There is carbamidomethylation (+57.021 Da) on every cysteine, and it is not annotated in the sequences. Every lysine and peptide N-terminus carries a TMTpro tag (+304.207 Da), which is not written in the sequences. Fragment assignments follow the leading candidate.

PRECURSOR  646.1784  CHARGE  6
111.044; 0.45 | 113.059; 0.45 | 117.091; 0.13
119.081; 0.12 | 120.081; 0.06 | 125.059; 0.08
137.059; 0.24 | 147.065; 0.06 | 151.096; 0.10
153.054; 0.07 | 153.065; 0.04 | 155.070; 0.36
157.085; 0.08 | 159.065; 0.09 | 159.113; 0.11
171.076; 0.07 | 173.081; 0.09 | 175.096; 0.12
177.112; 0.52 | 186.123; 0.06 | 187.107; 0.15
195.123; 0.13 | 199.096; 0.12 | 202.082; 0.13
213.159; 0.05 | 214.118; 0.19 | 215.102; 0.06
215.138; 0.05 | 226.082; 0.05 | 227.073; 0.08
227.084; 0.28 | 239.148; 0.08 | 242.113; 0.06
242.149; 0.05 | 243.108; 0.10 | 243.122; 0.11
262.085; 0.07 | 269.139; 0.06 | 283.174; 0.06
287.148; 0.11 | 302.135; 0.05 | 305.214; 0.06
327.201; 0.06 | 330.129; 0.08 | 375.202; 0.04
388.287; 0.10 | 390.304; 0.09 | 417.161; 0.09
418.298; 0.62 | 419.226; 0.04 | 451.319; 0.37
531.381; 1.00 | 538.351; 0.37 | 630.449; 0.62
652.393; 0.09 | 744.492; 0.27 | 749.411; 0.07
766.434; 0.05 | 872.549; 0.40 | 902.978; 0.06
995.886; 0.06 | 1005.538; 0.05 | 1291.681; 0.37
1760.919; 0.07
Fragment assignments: 451.319 [y(1)], 538.351 [y(2)], 652.393 [y(3)], 766.434 [y(4)], 418.298 [b(1)], 531.381 [b(2)], 630.449 [b(3)], 744.492 [b(4)], 872.549 [b(5)], 749.411 [y(4)-17], 390.304 [a(1)], 302.135 [SVD internal], 327.201 [LVN internal], 330.129 [VDD internal], 417.161 [SVDD internal], 305.214 [intact tag]
Proposed sequence: ILVNQLSVDDVNVLTCATGTLSNLTCNNSK
Estimated confidence: 90%
Modifications: only the fixed ones; Molecular formula: C151[13C]14H281N41[15N]4O56S2; Precursor error: -1.3 ppm; Matched intensity: 41%; Bond coverage: 9 of 29; From protein: Junction plakoglobin (Jup, Q6P0K8); Species: Rattus norvegicus; Observed mass: 3871.027 Da; Order taken from the database: L6-C26

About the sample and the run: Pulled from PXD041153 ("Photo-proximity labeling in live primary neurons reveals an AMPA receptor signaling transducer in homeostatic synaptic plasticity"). Taxon: Rattus norvegicus. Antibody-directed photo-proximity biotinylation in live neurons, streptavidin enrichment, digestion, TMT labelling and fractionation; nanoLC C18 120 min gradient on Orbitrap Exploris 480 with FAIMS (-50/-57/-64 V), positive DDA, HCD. The sample: material: primary neurons. Proteins were digested with trypsin. Run on Orbitrap Exploris 480. The peak lists were processed by MaxQuant, which moves fragments of known charge to their 1+ m/z.